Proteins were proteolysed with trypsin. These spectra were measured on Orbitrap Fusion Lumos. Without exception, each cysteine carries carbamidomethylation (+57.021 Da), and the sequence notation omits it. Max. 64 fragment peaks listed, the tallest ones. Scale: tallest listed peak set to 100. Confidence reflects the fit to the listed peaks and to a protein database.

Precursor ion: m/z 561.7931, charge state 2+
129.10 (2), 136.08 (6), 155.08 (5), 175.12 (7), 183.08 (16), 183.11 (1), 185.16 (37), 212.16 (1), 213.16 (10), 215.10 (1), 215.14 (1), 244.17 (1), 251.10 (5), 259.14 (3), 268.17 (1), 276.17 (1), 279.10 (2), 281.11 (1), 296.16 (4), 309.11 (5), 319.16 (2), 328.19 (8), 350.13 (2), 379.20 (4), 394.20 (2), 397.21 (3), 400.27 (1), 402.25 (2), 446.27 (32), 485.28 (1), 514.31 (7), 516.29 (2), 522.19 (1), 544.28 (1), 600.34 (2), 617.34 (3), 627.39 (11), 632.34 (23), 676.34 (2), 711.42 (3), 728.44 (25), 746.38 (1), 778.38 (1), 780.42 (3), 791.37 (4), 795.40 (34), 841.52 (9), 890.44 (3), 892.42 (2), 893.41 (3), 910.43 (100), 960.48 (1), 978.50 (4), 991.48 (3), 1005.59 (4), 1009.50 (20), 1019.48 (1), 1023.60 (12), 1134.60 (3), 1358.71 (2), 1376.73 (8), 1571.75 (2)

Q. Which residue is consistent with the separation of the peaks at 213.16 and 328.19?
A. The step is 115.03; aspartate (D) has residue mass 115.03 and matches it.

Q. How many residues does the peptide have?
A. Length: 10 residues.

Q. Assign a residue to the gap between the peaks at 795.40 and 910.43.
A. The residue matching the gap of 115.03 is aspartate (D), residue mass 115.03.

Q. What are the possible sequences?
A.
1) IVDYADGLTR | high, 99%

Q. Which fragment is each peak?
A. 136.08 = imm Y | 175.12 = y1 | 185.16 = a2 | 213.16 = b2 | 215.10 = VD internal | 215.14 = LT internal | 251.10 = DY-CO internal | 259.14 = y2-NH3 | 276.17 = y2 | 279.10 = DY internal | 328.19 = b3 | 350.13 = DYA internal | 446.27 = y4 | 544.28 = b5-H2O | 632.34 = y6 | 778.38 = y7-NH3 | 795.40 = y7 | 892.42 = y8-H2O | 893.41 = y8-NH3 | 910.43 = y8 | 991.48 = y9-H2O | 1009.50 = y9

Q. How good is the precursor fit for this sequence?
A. Theory gives m/z 561.7931; the error is then 0.0 ppm.

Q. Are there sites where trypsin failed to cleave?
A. The peptide contains none.